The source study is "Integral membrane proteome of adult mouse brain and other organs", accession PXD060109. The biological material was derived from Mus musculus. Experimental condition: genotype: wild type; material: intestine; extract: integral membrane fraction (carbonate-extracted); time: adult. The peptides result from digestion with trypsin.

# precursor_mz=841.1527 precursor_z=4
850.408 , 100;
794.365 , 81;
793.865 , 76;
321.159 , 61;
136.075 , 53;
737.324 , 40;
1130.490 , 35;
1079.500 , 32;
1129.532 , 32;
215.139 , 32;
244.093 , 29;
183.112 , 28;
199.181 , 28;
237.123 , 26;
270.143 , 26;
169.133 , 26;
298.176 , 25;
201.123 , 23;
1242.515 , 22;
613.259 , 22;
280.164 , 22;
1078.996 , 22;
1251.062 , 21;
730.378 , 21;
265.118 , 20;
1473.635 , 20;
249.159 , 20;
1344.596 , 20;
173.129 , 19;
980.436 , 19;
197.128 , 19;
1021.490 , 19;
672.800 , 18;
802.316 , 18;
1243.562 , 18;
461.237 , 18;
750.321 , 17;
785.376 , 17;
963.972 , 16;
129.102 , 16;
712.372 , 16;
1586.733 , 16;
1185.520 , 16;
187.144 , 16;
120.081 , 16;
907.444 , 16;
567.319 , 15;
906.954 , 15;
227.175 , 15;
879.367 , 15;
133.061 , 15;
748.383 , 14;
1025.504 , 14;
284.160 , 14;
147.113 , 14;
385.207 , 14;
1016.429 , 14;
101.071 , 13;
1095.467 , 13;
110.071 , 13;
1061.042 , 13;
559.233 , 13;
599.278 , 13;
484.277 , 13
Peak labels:
101.071: imm. Q
110.071: imm. H
129.102: y1-H2O
136.075: imm. Y
147.113: y1
169.133: int. PV-CO
173.129: a2
183.112: b2-H2O
187.144: int. TL-CO
197.128: int. PV
199.181: int. II-CO
201.123: b2
215.139: int. TL
227.175: int. II
237.123: int. TY-CO
244.093: int. DQ
265.118: int. TY
270.143: b3-H2O
280.164: int. PVT-H2O
284.160: int. SPV
298.176: int. PVT
321.159: y2
385.207: b4
461.237: int. PVTY
484.277: b5
567.319: b6-H2O
613.259: y4
672.800: y10²⁺
730.378: b7-H2O
737.324: y11²⁺
748.383: b7
750.321: y5
793.865: y12²⁺
794.365: y12²⁺ iso1
850.408: y13²⁺
879.367: y6
906.954: y14²⁺
963.972: y15²⁺
1016.429: y7
1021.490: y16²⁺
1078.996: y17²⁺
1079.500: y17²⁺ iso1
1129.532: y18²⁺
1243.562: y9
1251.062: y20²⁺
1344.596: y10
1473.635: y11
1586.733: y12
Peptide: LSSPVTYIDQTDDNIIIETLNHEHYEC[+71.0371]K (prob. 90%)
Molecular formula: C146H225N37O52S
Explained intensity: 82%
Taxon: Mus musculus